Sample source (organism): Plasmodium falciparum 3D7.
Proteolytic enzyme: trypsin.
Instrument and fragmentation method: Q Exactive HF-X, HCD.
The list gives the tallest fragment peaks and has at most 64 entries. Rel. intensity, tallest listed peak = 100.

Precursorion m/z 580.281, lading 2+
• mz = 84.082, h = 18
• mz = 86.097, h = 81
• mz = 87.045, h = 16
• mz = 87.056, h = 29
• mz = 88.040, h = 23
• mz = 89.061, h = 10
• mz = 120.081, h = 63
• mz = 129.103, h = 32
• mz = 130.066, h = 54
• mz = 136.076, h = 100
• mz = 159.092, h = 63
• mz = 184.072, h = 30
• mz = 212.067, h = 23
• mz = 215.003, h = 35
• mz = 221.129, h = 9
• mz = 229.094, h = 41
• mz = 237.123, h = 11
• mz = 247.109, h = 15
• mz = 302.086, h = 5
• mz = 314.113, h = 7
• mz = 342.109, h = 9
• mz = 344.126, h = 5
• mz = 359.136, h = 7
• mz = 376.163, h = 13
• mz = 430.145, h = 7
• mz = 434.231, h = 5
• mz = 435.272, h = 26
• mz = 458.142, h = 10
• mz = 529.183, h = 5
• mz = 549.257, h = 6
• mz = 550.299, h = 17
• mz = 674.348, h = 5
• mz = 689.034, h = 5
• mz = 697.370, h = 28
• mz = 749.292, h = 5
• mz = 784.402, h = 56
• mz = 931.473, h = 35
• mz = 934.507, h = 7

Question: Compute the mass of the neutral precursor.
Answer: In daltons, 1158.547, from (m/z − 1.00728) × 2.

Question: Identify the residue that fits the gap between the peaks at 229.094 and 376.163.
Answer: Observed 147.069, residue mass 147.068, matched to phenylalanine (F).

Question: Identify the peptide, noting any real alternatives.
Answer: NNFSFDFLR
Confidence: confident, 99%

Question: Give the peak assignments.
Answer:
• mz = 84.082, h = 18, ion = unknown
• mz = 86.097, h = 81, ion = imm. L/I
• mz = 87.045, h = 16, ion = unknown
• mz = 87.056, h = 29, ion = a1
• mz = 88.040, h = 23, ion = imm. D
• mz = 89.061, h = 10, ion = unknown
• mz = 120.081, h = 63, ion = imm. F
• mz = 129.103, h = 32, ion = unknown
• mz = 130.066, h = 54, ion = unknown
• mz = 136.076, h = 100, ion = unknown
• mz = 159.092, h = 63, ion = unknown
• mz = 184.072, h = 30, ion = unknown
• mz = 212.067, h = 23, ion = b2-NH3
• mz = 215.003, h = 35, ion = unknown
• mz = 221.129, h = 9, ion = unknown
• mz = 229.094, h = 41, ion = b2
• mz = 237.123, h = 11, ion = unknown
• mz = 247.109, h = 15, ion = unknown
• mz = 302.086, h = 5, ion = unknown
• mz = 314.113, h = 7, ion = unknown
• mz = 342.109, h = 9, ion = unknown
• mz = 344.126, h = 5, ion = unknown
• mz = 359.136, h = 7, ion = b3-NH3
• mz = 376.163, h = 13, ion = b3
• mz = 430.145, h = 7, ion = unknown
• mz = 434.231, h = 5, ion = unknown
• mz = 435.272, h = 26, ion = y3
• mz = 458.142, h = 10, ion = unknown
• mz = 529.183, h = 5, ion = unknown
• mz = 549.257, h = 6, ion = unknown
• mz = 550.299, h = 17, ion = y4
• mz = 674.348, h = 5, ion = unknown
• mz = 689.034, h = 5, ion = unknown
• mz = 697.370, h = 28, ion = y5
• mz = 749.292, h = 5, ion = unknown
• mz = 784.402, h = 56, ion = y6
• mz = 931.473, h = 35, ion = y7
• mz = 934.507, h = 7, ion = unknown

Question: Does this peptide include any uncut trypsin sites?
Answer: No site was missed.

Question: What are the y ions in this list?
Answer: y3, y4, y5, y6 and y7.

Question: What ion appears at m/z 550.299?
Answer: You are looking at y4 at m/z 550.299, which corresponds to the last 4 residues (DFLR), charge 1+.

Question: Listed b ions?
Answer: b2 and b3.